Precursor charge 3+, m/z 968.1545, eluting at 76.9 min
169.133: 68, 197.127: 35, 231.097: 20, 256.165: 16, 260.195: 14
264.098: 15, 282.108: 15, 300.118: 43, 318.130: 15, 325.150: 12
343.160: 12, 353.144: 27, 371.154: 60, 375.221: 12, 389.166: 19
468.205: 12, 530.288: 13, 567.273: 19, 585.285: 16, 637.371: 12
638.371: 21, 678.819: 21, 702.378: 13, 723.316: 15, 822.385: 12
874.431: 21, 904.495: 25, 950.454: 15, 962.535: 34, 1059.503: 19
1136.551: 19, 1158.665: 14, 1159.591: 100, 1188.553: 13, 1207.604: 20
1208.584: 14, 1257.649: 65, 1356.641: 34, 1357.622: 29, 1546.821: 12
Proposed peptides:
#1 ETSAPVPTTRPPIAQPAENAGDNNVDLK (90%)
Modifications: none
Monoisotopic mass: 2901.4468 Da
Intensity explained: 65%
Neutral mass: 2901.442 Da
What each peak is: 1159.591 -> y22++ | 169.133 -> int(PV-CO) | 1257.649 -> y24++ | 371.154 -> b4-H2O+ | 300.118 -> b3-H2O+ | 197.127 -> int(PV) | 1356.641 -> y13+ | 678.819 -> y13++ | 874.431 -> y8+ | 231.097 -> b2+ | 1059.503 -> y10+ | 567.273 -> b6-H2O+ | 389.166 -> b4+ | 585.285 -> b6+ | 318.130 -> b3+ | 260.195 -> y2+ | 1188.553 -> y11+ | 702.378 -> y6+ | 468.205 -> b5-H2O+ | 1546.821 -> b15+ | 375.221 -> y3+

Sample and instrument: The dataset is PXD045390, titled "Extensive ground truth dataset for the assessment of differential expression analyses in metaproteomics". Proteins were proteolysed with trypsin. The mass spectrometer used was Orbitrap Exploris 480, with HCD as the fragmentation method.